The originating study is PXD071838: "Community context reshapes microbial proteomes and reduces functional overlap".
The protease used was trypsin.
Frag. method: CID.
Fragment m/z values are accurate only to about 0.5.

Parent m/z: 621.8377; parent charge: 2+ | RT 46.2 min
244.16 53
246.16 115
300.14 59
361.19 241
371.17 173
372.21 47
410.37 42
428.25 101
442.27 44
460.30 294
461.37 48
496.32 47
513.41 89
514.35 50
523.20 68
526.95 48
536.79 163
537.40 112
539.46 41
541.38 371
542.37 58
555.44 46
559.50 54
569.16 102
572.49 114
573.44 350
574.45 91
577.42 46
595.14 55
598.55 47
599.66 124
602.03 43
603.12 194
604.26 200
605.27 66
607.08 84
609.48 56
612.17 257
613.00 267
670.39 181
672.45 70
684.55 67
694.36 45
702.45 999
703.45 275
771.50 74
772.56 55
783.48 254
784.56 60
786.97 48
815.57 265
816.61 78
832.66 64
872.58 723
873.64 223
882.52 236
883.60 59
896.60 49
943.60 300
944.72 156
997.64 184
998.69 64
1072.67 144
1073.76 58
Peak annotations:
246.16  y2
361.19  y3
460.30  y4
573.44  y5
702.45  y6
815.57  y7
872.58  y8
943.60  y9
1072.67  y10
536.79  y10^2
572.49  y11^2
300.14  b3
371.17  b4
428.25  b5
541.38  b6
670.39  b7
783.48  b8
882.52  b9
997.64  b10
442.27  y4-H2O
555.44  y5-H2O
410.37  b5-H2O
513.41  a6
613.00  precursor-H2O^2
372.21  b4 iso1
461.37  y4 iso1
542.37  b6 iso1
574.45  y5 iso1
703.45  y6 iso1
784.56  b8 iso1
816.61  y7 iso1
873.64  y8 iso1
883.60  b9 iso1
944.72  y9 iso1
998.69  b10 iso1
1073.76  y10 iso1
Top candidate: VAEAGIEIVDAR (prob. 99%)
Modified residues: none
Theoretical neutral mass: 1241.6616 Da
Precursor mass error: -0.6 ppm
Protein: SPFH domain / Band 7 family protein (SAMN02745229_00027, A0A1M5PLI6)
Residues: 254-265
Precursor neutral mass: 1241.661 Da
Order taken from the database: A11-R12